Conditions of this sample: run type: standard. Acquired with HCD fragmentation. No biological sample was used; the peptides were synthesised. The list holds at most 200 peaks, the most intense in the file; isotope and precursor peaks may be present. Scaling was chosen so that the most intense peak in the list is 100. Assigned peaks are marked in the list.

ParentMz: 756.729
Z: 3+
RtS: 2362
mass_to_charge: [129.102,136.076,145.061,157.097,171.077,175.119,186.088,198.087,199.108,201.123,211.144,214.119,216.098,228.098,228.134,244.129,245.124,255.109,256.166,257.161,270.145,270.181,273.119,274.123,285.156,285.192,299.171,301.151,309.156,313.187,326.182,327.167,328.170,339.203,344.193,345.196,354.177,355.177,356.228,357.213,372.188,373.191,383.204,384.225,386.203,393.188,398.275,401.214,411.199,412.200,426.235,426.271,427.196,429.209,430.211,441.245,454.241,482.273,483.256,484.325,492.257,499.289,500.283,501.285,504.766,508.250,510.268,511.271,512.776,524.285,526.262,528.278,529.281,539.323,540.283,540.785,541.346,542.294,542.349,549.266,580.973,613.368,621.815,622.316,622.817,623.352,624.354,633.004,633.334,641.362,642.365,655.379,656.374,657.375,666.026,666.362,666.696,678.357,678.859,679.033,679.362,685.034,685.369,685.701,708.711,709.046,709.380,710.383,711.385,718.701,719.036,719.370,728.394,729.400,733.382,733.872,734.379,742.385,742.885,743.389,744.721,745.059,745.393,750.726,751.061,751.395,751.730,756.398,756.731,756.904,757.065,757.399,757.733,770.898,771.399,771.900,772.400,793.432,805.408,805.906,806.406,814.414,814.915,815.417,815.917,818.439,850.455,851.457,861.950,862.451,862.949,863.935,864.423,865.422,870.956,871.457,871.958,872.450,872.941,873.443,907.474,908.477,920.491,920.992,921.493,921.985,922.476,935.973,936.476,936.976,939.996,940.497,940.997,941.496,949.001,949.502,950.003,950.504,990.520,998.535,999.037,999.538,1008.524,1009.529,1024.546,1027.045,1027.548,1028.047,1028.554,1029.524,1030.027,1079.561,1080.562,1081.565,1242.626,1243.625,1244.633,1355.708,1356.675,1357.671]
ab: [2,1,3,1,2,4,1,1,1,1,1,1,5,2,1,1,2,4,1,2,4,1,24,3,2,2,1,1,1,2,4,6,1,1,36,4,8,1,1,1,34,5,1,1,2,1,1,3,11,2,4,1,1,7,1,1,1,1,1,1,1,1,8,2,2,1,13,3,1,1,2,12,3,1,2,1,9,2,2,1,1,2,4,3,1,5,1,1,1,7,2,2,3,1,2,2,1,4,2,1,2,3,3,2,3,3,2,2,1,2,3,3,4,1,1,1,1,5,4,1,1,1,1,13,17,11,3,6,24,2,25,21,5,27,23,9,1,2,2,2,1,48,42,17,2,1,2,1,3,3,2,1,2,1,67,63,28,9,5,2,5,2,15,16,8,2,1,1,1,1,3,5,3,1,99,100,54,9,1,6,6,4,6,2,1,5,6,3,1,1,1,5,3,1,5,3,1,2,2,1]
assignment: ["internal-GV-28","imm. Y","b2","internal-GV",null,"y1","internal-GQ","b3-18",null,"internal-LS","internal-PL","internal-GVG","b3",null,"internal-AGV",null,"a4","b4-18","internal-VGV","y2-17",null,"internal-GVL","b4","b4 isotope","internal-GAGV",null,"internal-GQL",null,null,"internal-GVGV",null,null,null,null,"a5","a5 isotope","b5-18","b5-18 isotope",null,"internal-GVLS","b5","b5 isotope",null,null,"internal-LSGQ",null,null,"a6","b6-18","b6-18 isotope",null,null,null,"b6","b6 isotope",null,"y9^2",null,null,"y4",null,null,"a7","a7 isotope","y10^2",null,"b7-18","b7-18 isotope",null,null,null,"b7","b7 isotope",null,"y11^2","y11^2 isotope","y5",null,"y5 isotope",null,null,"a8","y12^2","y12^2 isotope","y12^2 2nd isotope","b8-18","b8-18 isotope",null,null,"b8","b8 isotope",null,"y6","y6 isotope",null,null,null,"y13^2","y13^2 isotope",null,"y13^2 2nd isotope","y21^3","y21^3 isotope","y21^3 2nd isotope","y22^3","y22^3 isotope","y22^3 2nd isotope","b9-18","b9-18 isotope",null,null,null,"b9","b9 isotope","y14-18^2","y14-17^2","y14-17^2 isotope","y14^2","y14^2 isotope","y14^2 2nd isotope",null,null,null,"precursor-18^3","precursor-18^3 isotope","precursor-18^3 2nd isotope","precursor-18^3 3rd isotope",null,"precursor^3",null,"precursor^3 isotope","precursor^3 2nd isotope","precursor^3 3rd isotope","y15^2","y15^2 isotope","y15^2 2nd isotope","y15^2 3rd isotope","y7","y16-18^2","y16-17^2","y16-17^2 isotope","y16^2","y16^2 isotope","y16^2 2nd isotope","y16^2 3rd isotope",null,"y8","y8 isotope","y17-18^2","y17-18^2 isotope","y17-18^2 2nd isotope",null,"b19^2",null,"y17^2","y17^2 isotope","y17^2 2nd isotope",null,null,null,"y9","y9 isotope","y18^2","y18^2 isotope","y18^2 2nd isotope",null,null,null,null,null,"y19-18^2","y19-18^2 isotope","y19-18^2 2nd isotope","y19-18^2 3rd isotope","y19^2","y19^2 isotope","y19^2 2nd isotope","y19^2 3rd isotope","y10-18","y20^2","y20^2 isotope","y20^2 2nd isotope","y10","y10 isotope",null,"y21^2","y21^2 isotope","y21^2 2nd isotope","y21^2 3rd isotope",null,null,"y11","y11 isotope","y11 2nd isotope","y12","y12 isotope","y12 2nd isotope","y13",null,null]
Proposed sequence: SGAGVGVLSGQLYATGGHDGPLVR
Estimated confidence: 0.99
Close rivals: -
PTMs: none
Calculated monoisotopic mass: 2267.1658 Da
Precursor neutral mass: 2267.165 Da
Order not shown by the fragments: S1-G2, P21-V23